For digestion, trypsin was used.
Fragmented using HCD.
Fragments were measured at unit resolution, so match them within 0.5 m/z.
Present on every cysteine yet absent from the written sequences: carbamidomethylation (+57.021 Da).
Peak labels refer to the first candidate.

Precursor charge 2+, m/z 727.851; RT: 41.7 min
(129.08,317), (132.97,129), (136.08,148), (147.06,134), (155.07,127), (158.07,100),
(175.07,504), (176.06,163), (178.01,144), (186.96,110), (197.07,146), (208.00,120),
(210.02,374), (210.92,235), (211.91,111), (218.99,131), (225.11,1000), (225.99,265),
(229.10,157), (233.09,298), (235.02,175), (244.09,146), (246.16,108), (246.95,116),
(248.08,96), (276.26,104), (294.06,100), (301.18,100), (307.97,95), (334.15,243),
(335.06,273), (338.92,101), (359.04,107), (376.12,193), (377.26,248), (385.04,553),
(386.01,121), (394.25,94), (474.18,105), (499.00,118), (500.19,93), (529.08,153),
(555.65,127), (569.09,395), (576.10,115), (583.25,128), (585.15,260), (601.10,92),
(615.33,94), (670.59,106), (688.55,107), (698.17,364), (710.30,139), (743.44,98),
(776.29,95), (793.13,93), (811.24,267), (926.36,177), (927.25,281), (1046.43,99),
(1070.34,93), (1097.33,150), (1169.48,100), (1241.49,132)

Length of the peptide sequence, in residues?
13 residues long.

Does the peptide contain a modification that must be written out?
Nope.

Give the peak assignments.
y5	529.08
y10	1070.34
b2 +SH	225.11
b3 +C	385.04
b5 +IA	569.09
b6 +E	698.17
b7 +I	811.24
b8 +D	926.36
b10 +KD	1169.48
b7-H2O	793.13
a2 or y2-H2O	197.07
b3 iso1	386.01

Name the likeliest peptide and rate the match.
SHCIAEIDKDAVP
How sure: 99%
Alternatives: none